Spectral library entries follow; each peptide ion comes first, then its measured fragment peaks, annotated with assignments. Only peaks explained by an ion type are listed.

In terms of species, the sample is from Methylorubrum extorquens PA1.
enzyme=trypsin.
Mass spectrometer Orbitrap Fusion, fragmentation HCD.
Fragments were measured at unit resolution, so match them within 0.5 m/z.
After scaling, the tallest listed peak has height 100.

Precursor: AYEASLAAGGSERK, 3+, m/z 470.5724
129.3, 20 y1-H2O / 136.0, 100 Imm-Y / 147.1, 10 y1 / 207.1, 89 a2 / 303.2, 11 y2 / 317.4, 10 y6²⁺ / 364.3, 9 b3 / 388.4, 12 y8²⁺ / 435.4, 8 b4 / 488.4, 20 y10²⁺ /
524.1, 26 y11²⁺ / 576.4, 22 y5 / 588.8, 26 y12²⁺ / 633.5, 48 y6 / 634.4, 12 y6+i / 704.5, 39 y7 / 705.6, 12 y7+i / 775.6, 25 y8 / 776.5, 11 y8+i
Probability correct: 99%

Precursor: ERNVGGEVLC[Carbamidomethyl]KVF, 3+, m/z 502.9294
120.2, 73 Imm-F / 166.1, 58 y1 / 286.2, 12 b2 / 333.8, 30 y5²⁺ / 393.2, 32 y3 / 553.3, 45 y4 / 556.4, 29 b5 / 613.5, 30 b6 / 666.5, 28 y5 / 667.5, 12 y5+i /
671.7, 29 b12²⁺ / 742.5, 100 b7 / 743.4, 44 b7+i / 841.6, 31 b8
Probability correct: 99%

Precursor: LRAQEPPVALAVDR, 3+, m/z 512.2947
396.7, 33 b7²⁺ / 420.9, 12 y8²⁺ / 446.5, 51 b8²⁺ / 460.3, 76 y4 / 461.4, 19 y4+i / 469.5, 100 b4 or y9²⁺ / 529.5, 12 b10-H2O²⁺ / 570.5, 24 a5 / 573.5, 49 y5 / 574.4, 14 y5+i /
581.5, 17 b5-NH3 / 644.6, 70 y6 / 645.5, 16 y6+i / 695.6, 23 b6 / 743.6, 25 y7 / 744.5, 13 y7+i / 840.7, 18 y8 / 891.7, 13 b8 / 962.6, 15 b9
Probability correct: 99%